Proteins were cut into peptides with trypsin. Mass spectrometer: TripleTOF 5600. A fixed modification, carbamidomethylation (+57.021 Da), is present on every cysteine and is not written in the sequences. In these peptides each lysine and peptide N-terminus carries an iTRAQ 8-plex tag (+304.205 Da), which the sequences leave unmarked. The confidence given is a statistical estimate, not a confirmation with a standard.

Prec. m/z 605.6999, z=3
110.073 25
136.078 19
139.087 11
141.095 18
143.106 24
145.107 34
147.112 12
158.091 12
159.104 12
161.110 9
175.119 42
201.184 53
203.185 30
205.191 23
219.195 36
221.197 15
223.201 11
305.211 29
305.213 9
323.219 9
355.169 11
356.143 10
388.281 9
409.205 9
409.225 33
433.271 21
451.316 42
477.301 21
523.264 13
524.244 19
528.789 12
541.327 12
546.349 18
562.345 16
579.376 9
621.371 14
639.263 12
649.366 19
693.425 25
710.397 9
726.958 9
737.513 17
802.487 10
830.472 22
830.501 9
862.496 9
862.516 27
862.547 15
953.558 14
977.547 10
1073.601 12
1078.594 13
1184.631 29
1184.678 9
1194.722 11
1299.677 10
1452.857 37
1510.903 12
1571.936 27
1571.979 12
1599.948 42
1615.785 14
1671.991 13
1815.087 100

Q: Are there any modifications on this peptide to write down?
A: The answer is no.

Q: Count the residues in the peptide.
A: Its length is 10 residues.

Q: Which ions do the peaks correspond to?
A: 175.119 -> y1, 621.371 -> y5, 862.516 -> y7, 977.547 -> y8, 1078.594 -> y9, 737.513 -> b1, 477.301 -> b3^2+, 541.327 -> b4^2+, 1194.722 -> b5, 158.091 -> y1-NH3, 1815.087 -> precursor, 305.213 -> whole tag

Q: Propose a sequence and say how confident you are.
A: KTDQLVSFLR, probability 99%